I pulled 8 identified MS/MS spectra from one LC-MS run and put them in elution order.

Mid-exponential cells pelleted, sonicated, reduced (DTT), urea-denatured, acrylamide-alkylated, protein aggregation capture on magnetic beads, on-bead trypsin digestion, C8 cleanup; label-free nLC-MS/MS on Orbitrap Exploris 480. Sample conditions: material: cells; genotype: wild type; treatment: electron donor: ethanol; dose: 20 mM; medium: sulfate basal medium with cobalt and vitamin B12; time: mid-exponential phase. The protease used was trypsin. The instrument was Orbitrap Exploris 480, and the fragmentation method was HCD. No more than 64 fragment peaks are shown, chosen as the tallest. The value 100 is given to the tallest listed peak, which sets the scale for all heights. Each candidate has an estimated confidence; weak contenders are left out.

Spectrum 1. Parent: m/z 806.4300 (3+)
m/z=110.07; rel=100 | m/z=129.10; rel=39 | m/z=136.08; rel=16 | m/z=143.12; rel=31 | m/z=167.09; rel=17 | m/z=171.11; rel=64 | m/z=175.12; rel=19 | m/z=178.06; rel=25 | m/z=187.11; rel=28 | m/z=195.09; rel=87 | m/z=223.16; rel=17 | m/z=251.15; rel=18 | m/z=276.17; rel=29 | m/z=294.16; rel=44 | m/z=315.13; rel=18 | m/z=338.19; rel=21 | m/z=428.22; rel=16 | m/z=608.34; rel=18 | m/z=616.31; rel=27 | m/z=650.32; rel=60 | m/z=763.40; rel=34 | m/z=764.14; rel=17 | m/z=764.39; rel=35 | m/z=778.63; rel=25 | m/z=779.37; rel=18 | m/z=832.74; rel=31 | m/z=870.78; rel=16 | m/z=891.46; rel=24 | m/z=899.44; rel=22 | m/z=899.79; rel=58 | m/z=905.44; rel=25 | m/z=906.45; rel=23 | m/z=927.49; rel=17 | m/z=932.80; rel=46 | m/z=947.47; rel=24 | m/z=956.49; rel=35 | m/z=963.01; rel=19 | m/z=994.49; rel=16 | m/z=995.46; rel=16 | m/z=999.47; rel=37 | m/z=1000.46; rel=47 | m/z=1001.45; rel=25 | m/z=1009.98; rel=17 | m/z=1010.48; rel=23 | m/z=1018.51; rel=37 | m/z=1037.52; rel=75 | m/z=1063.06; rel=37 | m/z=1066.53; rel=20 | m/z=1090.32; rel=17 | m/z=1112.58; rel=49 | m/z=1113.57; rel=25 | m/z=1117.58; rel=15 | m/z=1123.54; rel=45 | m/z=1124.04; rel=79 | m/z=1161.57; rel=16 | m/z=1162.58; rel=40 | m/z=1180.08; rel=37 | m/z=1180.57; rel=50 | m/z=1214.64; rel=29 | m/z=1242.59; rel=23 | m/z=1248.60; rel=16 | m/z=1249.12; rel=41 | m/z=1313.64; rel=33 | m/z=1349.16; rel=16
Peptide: GHVSLIGALEKAELGYYPQDTR
Certainty: fairly confident, 90%
Modified residues: none | Calculated monoisotopic mass: 2416.2387 Da
Peak annotations: 175.12 = y1; 276.17 = y2; 616.31 = y5; 779.37 = y6; 999.47 = y8; 195.09 = b2; 294.16 = b3; 1113.57 = b21-NH3^2; 167.09 = a2; 110.07 = immonium H; 136.08 = immonium Y

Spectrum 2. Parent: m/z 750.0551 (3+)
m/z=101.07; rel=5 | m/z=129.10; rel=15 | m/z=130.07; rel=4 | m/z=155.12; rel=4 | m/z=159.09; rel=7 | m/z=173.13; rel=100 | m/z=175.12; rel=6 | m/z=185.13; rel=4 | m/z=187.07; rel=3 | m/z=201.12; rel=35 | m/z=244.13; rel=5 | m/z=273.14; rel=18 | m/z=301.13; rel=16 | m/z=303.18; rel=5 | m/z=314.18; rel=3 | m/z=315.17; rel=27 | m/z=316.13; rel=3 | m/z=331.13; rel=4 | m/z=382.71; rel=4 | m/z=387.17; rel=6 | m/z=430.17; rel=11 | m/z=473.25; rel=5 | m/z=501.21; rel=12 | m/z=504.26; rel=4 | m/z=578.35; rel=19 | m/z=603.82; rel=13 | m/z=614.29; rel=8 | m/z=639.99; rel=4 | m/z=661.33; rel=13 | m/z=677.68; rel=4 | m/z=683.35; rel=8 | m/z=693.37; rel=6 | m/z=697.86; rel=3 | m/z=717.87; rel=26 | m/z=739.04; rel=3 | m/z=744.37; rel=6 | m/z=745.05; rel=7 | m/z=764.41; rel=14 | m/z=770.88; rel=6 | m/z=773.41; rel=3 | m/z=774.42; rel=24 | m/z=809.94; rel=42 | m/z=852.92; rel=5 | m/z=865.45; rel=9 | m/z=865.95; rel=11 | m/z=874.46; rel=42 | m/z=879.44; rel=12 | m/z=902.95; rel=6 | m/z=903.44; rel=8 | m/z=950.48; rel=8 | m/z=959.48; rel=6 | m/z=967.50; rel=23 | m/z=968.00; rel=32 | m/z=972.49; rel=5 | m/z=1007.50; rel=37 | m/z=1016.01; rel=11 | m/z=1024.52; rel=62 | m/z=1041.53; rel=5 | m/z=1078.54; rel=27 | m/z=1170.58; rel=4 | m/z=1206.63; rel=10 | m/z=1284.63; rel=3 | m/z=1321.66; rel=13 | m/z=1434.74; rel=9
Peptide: TVNWEAIIDKAGADADFKQR
Certainty: confident, 99%
Modified residues: none | Calculated monoisotopic mass: 2247.1284 Da
Peak annotations: 175.12 = y1; 303.18 = y2; 578.35 = y4; 693.37 = y5; 764.41 = y6; 382.71 = y6^2; 879.44 = y7; 950.48 = y8; 1007.50 = y9; 504.26 = y9^2; 1078.54 = y10; 1206.63 = y11; 603.82 = y11^2; 1321.66 = y12; 661.33 = y12^2; 1434.74 = y13; 717.87 = y13^2; 774.42 = y14^2; 809.94 = y15^2; 874.46 = y16^2; 967.50 = y17^2; 1024.52 = y18^2; 683.35 = y18^3; 201.12 = b2; 315.17 = b3; 865.45 = y16-H2O^2; 865.95 = y16-NH3^2; 1016.01 = y18-NH3^2; 173.13 = a2; 744.37 = prec-NH3^3; 185.13 = int AI; 187.07 = int AD; 244.13 = int DK; 273.14 = int NW-CO; 301.13 = int NW; 314.18 = int EAI; 316.13 = int WE; 387.17 = int WEA; 430.17 = int NWE; 501.21 = int NWEA; 101.07 = immonium Q; 159.09 = immonium W; 968.00 = y17^2+i

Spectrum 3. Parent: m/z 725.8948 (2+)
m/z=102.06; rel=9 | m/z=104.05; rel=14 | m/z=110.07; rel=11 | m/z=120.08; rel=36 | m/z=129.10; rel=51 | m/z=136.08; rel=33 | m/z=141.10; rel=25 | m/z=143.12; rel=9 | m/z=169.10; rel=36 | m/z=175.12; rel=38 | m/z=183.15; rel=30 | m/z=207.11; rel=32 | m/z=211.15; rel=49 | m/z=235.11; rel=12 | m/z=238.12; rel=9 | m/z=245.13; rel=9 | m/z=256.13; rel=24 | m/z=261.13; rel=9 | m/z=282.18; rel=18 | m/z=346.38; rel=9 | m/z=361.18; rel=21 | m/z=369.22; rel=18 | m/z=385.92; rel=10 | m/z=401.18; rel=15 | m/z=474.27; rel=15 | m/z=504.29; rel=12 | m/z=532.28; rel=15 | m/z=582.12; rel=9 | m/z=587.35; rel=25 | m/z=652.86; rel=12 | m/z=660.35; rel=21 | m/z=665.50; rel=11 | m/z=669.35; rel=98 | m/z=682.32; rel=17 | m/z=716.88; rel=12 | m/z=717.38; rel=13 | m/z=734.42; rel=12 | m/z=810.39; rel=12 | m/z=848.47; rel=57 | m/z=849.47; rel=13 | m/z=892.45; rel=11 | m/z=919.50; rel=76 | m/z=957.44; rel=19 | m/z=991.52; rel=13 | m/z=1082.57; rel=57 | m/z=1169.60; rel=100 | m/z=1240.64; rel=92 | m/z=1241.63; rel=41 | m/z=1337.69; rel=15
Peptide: LPASYANFLIADR
Certainty: confident, 99%
Modified residues: none | Calculated monoisotopic mass: 1449.7616 Da
Peak annotations: 175.12 = y1; 361.18 = y3; 474.27 = y4; 587.35 = y5; 734.42 = y6; 848.47 = y7; 919.50 = y8; 1082.57 = y9; 1169.60 = y10; 1240.64 = y11; 1337.69 = y12; 669.35 = y12^2; 211.15 = b2; 282.18 = b3; 369.22 = b4; 532.28 = b5; 660.35 = y12-H2O^2; 183.15 = a2; 717.38 = prec-NH3^2; 141.10 = int PA-CO; 169.10 = int PA; 207.11 = int YA-CO; 235.11 = int YA; 238.12 = int PAS-H2O; 256.13 = int PAS; 120.08 = immonium F; 136.08 = immonium Y

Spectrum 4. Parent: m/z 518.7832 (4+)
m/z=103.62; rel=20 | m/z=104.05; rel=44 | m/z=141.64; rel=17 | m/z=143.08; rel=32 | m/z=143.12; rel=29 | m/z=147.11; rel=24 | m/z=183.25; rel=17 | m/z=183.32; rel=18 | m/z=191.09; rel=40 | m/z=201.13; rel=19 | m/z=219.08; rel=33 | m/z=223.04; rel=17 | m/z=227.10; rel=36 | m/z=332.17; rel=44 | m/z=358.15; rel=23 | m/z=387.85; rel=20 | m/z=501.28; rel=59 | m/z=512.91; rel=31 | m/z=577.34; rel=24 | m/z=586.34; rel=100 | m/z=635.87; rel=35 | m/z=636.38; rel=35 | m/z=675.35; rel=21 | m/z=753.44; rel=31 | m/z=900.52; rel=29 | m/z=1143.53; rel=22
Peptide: SMILPEMVGLTFAVHNGKK
Certainty: fairly confident, 90%
Modified residues: none | Calculated monoisotopic mass: 2071.0958 Da
Peak annotations: 147.11 = y1; 753.44 = y7; 900.52 = y8; 501.28 = y9^2; 586.34 = y11^2; 635.87 = y12^2; 219.08 = b2; 332.17 = b3; 577.34 = y11-H2O^2; 191.09 = a2; 227.10 = int PE; 104.05 = immonium M

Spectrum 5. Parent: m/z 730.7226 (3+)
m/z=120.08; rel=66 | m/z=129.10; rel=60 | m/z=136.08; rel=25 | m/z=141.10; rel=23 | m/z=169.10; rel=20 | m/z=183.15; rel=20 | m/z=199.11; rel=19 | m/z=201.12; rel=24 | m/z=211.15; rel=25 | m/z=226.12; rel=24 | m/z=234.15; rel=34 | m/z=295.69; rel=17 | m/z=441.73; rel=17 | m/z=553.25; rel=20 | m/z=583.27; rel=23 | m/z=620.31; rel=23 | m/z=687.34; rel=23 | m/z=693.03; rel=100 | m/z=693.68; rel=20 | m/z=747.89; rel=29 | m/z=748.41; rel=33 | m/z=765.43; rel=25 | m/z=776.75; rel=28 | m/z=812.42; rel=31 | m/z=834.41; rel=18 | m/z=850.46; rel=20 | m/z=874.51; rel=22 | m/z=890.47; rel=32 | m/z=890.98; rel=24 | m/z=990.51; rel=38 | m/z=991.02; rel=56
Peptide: LPAEGVEPEFDKLLSMTVSK
Certainty: fairly confident, 90%
Modified residues: none | Calculated monoisotopic mass: 2189.1290 Da
Peak annotations: 234.15 = y2; 765.43 = y7; 747.89 = y13^2; 812.42 = y14^2; 890.47 = y16^2; 990.51 = y18^2; 211.15 = b2; 129.10 = y1-H2O; 183.15 = a2; 120.08 = immonium F; 991.02 = y18^2+i

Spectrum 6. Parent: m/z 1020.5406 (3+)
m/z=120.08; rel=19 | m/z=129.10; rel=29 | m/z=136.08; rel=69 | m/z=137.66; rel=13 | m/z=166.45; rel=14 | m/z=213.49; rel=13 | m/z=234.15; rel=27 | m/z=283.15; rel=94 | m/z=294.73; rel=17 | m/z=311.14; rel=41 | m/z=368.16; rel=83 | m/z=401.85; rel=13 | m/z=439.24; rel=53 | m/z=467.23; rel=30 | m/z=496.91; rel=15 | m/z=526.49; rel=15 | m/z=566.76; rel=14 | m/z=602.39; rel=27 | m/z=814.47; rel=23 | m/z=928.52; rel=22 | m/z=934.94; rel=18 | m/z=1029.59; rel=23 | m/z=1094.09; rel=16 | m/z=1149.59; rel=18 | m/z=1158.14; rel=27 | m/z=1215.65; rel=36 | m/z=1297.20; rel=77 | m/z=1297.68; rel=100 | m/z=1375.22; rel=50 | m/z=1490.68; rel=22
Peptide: YFGVYDEESGLALRGTFIINPDGVLVSK
Certainty: fairly confident, 90%
Modified residues: none | Calculated monoisotopic mass: 3058.5652 Da
Peak annotations: 234.15 = y2; 602.39 = y6; 814.47 = y8; 928.52 = y9; 1158.14 = y22^2; 1215.65 = y23^2; 1297.20 = y24^2; 1375.22 = y26^2; 311.14 = b2; 368.16 = b3; 467.23 = b4; 129.10 = y1-H2O; 283.15 = a2; 439.24 = a4; 120.08 = immonium F; 136.08 = immonium Y

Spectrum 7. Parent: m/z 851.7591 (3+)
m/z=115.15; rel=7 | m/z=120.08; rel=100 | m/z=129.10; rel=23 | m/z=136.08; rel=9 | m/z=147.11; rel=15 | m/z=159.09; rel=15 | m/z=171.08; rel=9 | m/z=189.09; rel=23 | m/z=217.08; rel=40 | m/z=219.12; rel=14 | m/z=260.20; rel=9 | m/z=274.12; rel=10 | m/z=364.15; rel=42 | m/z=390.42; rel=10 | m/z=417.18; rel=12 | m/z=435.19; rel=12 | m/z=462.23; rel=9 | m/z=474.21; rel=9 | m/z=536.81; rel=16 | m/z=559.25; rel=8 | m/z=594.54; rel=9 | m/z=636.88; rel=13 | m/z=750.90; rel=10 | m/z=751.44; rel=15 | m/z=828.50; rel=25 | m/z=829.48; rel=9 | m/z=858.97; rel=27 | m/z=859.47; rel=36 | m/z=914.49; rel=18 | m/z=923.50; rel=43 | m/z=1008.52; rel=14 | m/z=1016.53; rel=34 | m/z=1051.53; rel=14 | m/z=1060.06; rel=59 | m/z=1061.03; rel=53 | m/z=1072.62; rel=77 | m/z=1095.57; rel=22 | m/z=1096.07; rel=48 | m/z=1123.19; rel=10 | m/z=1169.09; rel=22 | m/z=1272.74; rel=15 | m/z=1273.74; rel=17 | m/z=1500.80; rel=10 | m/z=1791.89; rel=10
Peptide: TDFASWETDLDSLPFPDRSLIK
Certainty: confident, 99%
Modified residues: none | Calculated monoisotopic mass: 2552.2435 Da
Peak annotations: 147.11 = y1; 260.20 = y2; 828.50 = y7; 1072.62 = y9; 536.81 = y9^2; 1272.74 = y11; 636.88 = y11^2; 858.97 = y15^2; 923.50 = y16^2; 1016.53 = y17^2; 1060.06 = y18^2; 1095.57 = y19^2; 1169.09 = y20^2; 217.08 = b2; 364.15 = b3; 435.19 = b4; 129.10 = y1-H2O; 914.49 = y16-H2O^2; 1051.53 = y18-NH3^2; 417.18 = b4-H2O; 189.09 = a2; 219.12 = int FA; 274.12 = int SW; 474.21 = int ASWE; 120.08 = immonium F; 159.09 = immonium W; 859.47 = y15^2+i; 1096.07 = y19^2+i; 1273.74 = y11+i

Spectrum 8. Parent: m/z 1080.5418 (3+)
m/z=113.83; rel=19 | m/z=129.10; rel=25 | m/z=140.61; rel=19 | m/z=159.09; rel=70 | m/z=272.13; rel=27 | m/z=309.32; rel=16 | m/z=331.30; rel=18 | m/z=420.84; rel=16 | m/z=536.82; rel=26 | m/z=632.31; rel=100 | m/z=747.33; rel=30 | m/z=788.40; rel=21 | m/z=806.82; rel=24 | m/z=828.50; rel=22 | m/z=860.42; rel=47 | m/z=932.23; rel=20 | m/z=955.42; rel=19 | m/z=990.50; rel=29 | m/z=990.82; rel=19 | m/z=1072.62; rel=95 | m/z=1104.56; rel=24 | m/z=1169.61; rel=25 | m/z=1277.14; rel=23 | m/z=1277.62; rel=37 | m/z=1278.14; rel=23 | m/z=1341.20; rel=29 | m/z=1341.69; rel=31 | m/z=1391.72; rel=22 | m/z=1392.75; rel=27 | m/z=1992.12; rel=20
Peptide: DGVWTKTDFASWETDLDSLPFPDRSLIK
Certainty: fairly confident, 90%
Modified residues: none | Calculated monoisotopic mass: 3238.5823 Da
Peak annotations: 828.50 = y7; 1072.62 = y9; 536.82 = y9^2; 1277.14 = y22^2; 1341.20 = y23^2; 1391.72 = y24^2; 272.13 = b3; 788.40 = b7; 129.10 = y1-H2O; 159.09 = immonium W